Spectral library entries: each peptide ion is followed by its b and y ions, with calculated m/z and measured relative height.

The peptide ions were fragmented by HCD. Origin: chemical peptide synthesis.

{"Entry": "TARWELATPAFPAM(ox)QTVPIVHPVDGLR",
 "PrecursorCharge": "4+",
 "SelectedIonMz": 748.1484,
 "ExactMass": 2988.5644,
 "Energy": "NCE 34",
 "productMz": [173.092, 175.119, 280.164, 298.171, 322.661, 328.690, 329.193, 345.224, 379.203, 397.219, 414.722, 446.754, 460.251, 465.246, 503.296, 513.772, 515.273, 526.620, 549.291, 550.299, 551.822, 559.320, 582.650, 601.356, 622.825, 631.673, 644.315, 651.880, 656.373, 671.351, 687.703, 715.909, 757.399, 789.427, 793.432, 824.946, 828.436, 873.472, 892.500, 929.484, 947.006, 1005.584, 1026.537, 1031.051, 1097.574, 1102.637, 1201.705, 1244.642, 1302.753],
 "int": [37, 136, 15, 13, 17, 86, 78, 503, 36, 219, 31, 38, 95, 126, 14, 82, 49, 54, 85, 23, 546, 42, 643, 105, 33, 168, 276, 56, 1000, 34, 58, 70, 171, 96, 347, 59, 252, 265, 143, 503, 40, 39, 31, 30, 425, 903, 79, 383, 56],
 "label": ["b2", "y1", "y5^2", "y8^3", "b5^2", "y6^2", "b3", "y3", "b6^2", "y7^2", "b7^2", "y8^2", "y4", "b8^2", "y9^2", "b9^2", "b4", "y14^3", "b10^2", "y15^3", "y10^2", "y5", "y16^3", "y11^2", "b11^2", "y17^3", "b5", "y12^2", "y6", "b12^2", "y19^3", "y13^2", "b6", "y14^2", "y7", "y15^2", "b7", "y16^2", "y8", "b8", "y17^2", "y9", "b9", "y19^2", "b10", "y10", "y11", "b11", "y12"]}

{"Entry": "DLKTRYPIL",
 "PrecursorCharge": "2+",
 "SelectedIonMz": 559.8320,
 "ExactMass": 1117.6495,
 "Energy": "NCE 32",
 "productMz": [132.102, 229.118, 342.239, 389.216, 437.743, 445.777, 494.285, 502.319, 505.302, 614.362, 661.403, 762.451, 777.425, 890.546],
 "int": [149, 112, 89, 188, 256, 504, 400, 466, 68, 133, 148, 1000, 234, 674],
 "label": ["y1", "b2", "y3", "b6^2", "b7^2", "y7^2", "b8^2", "y8^2", "y4", "b5", "y5", "y6", "b6", "y7"]}

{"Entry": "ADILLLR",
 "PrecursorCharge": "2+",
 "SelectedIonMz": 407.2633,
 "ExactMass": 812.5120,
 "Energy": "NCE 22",
 "productMz": [175.119, 187.071, 257.689, 288.203, 300.155, 314.231, 371.745, 401.287, 413.239, 514.371, 526.324, 627.455, 639.408, 742.482],
 "int": [67, 219, 7, 162, 282, 198, 6, 759, 76, 1000, 25, 483, 3, 135],
 "label": ["y1", "b2", "y4^2", "y2", "b3", "y5^2", "y6^2", "y3", "b4", "y4", "b5", "y5", "b6", "y6"]}

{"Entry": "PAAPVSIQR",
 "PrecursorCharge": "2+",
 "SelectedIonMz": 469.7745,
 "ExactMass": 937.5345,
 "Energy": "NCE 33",
 "productMz": [169.097, 175.119, 240.134, 301.685, 303.178, 337.187, 350.211, 385.730, 416.262, 436.255, 503.294, 523.287, 602.362, 636.372, 699.415, 770.452, 841.489],
 "int": [1000, 90, 398, 4, 29, 28, 265, 42, 30, 5, 229, 4, 137, 1, 852, 354, 283],
 "label": ["b2", "y1", "b3", "y5^2", "y2", "b4", "y6^2", "y7^2", "y3", "b5", "y4", "b6", "y5", "b7", "y6", "y7", "y8"]}

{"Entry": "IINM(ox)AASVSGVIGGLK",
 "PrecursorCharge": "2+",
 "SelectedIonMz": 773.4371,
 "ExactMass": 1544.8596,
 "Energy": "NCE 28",
 "productMz": [147.113, 227.175, 260.197, 341.218, 374.240, 487.324, 488.254, 559.291, 586.392, 603.332, 630.328, 643.414, 717.360, 730.446, 816.428, 829.514, 903.460, 916.546, 960.482, 987.583, 1058.620, 1205.656],
 "int": [155, 80, 48, 314, 316, 248, 237, 207, 85, 124, 267, 224, 117, 688, 92, 330, 67, 946, 84, 898, 1000, 730],
 "label": ["y1", "b2", "y2", "b3", "y4", "y5", "b4", "b5", "y6", "y13^2", "b6", "y7", "b7", "y8", "b8", "y9", "b9", "y10", "b10", "y11", "y12", "y13"]}

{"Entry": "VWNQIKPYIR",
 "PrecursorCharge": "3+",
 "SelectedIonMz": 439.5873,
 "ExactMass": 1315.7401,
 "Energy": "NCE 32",
 "productMz": [175.119, 274.663, 286.155, 288.203, 338.711, 395.253, 400.198, 451.266, 459.282, 516.303, 528.257, 548.319, 609.343, 676.414, 789.498, 917.557, 1031.600],
 "int": [142, 39, 92, 26, 28, 8, 13, 136, 32, 322, 15, 1000, 235, 420, 328, 130, 43],
 "label": ["y1", "y4^2", "b2", "y2", "y5^2", "y6^2", "b3", "y3", "y7^2", "y8^2", "b4", "y4", "y9^2", "y5", "y6", "y7", "y8"]}

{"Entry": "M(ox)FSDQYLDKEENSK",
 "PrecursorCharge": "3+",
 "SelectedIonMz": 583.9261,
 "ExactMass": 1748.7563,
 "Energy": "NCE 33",
 "productMz": [147.113, 234.145, 295.111, 348.188, 425.201, 477.230, 481.743, 563.275, 606.273, 627.304, 728.334, 734.368, 801.868, 849.395, 962.479, 1125.542],
 "int": [991, 264, 185, 190, 224, 177, 172, 550, 359, 179, 1000, 364, 290, 523, 233, 348],
 "label": ["y1", "y2", "b2", "y3", "y7^2", "y4", "y8^2", "y9^2", "y5", "y10^2", "y12^2", "y6", "y13^2", "y7", "y8", "y9"]}

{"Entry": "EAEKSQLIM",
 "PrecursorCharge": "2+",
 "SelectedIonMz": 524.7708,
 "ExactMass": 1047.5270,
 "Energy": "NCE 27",
 "productMz": [150.058, 201.087, 263.142, 330.130, 337.161, 376.226, 393.703, 450.245, 458.225, 545.257, 591.317, 673.315, 719.412, 786.399, 848.455, 899.483, 919.492],
 "int": [837, 54, 394, 15, 35, 10, 170, 26, 25, 16, 4, 190, 41, 1000, 71, 195, 11],
 "label": ["y1", "b2", "y2", "b3", "b6^2", "y3", "b7^2", "b8^2", "b4", "b5", "y5", "b6", "y6", "b7", "y7", "b8", "y8"]}

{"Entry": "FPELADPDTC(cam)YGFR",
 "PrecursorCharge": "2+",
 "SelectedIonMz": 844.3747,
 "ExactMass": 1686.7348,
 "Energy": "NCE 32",
 "productMz": [175.119, 245.128, 322.187, 374.171, 379.209, 487.255, 508.219, 542.272, 558.292, 565.732, 657.793, 673.319, 702.303, 770.840, 803.350, 885.399, 918.377, 1015.430, 1130.457, 1146.477, 1201.494, 1314.578, 1443.621, 1540.674],
 "int": [35, 173, 8, 235, 34, 59, 36, 23, 25, 7, 3, 76, 30, 54, 246, 3, 34, 1000, 191, 2, 211, 122, 85, 10],
 "label": ["y1", "b2", "y2", "b3", "y3", "b4", "y8^2", "y4", "b5", "y9^2", "y11^2", "b6", "y5", "y13^2", "y6", "b8", "y7", "y8", "y9", "b10", "y10", "y11", "y12", "y13"]}